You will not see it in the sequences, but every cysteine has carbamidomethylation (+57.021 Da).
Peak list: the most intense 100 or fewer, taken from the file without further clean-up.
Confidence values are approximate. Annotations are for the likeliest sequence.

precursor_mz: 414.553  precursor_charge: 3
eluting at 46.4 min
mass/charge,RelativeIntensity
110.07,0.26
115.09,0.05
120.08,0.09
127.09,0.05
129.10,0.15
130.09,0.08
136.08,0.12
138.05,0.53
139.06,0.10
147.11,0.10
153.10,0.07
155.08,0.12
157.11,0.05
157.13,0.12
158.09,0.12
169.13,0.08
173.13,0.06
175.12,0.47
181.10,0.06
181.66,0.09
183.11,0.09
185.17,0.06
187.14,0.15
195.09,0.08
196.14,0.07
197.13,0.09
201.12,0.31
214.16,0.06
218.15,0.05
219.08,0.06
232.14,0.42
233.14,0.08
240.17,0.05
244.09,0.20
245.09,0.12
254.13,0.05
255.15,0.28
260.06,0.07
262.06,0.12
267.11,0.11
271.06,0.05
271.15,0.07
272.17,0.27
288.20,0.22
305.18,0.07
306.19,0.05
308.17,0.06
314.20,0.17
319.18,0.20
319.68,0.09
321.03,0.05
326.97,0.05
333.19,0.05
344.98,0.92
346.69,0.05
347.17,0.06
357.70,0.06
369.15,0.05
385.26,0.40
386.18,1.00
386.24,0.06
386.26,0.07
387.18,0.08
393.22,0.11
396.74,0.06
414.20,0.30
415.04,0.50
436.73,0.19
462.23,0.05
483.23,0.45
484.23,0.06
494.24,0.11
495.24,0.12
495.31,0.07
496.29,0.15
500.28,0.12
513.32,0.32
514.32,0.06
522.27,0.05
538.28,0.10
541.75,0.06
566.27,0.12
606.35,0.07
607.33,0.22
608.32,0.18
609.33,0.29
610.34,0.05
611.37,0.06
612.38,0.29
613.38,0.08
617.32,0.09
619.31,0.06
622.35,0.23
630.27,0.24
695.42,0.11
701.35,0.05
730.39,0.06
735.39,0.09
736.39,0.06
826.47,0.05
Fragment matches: 386.18 = b3; 175.12 = y1; 483.23 = b4; 385.26 = y3; 513.32 = y4; 612.38 = y5; 255.15 = y2-NH3; 272.17 = y2; 630.27 = b5; 496.29 = y4-NH3; 158.09 = y1-NH3; 566.27 = b5-CH4SO; 695.42 = y6-CH4SO; 393.22 = p-CH4SO+++; 613.38 = y5 M+1; 387.18 = b3 M+1; 495.31 = y4-H2O; 386.26 = y3 M+1; 271.15 = b2; 484.23 = b4 M+1; 514.32 = y4 M+1; 254.13 = b2-NH3; 157.11 = y1-H2O; 369.15 = b3-NH3
Sequence: RNDPM(ox)VQIPR
Conf.: 99%
PTMs: oxidation on M5
Molecular formula: C51H88N18O16S
Cleavages seen: 8 of 9
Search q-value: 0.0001

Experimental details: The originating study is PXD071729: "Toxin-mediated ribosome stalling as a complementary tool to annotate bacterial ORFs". The sample derives from Mycobacterium tuberculosis H37Rv. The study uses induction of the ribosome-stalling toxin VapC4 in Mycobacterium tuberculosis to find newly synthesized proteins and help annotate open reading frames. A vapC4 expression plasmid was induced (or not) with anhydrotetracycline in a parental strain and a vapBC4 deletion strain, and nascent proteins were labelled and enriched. Proteins were proteolysed with trypsin. Spectrometer: Orbitrap Eclipse.